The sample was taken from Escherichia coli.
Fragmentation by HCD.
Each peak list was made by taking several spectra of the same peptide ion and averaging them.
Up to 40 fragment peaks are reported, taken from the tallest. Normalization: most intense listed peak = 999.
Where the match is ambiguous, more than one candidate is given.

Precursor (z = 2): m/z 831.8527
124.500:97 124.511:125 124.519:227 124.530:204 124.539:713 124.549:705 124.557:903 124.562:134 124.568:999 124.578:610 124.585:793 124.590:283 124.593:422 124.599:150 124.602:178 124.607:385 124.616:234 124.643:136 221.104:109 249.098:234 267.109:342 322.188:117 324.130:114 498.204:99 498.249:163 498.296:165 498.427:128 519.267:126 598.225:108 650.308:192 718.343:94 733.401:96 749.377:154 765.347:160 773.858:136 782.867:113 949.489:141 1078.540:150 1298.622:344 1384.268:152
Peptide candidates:
1. EHGYETVVMGAS(ph)FR	99%
Mods: phosphorylation on S12
Elemental formula: C69H104N19O25PS
Calculated monoisotopic mass: 1661.6909 Da
Bonds covered: 3 of 13
Species: Escherichia coli
Fragment assignments: 249.098 is b2-H2O, 267.109 is b2, 322.188 is y2, 324.130 is b3, 519.267 is y5-H3PO4, 598.225 is b5-H2O, 650.308 is y6-H3PO4, 718.343 is y13-H3PO4²⁺, 749.377 is y7-H3PO4, 782.867 is precursor-H3PO4²⁺, 949.489 is y9-H3PO4, 1078.540 is y10-H3PO4, 1298.622 is y12-H3PO4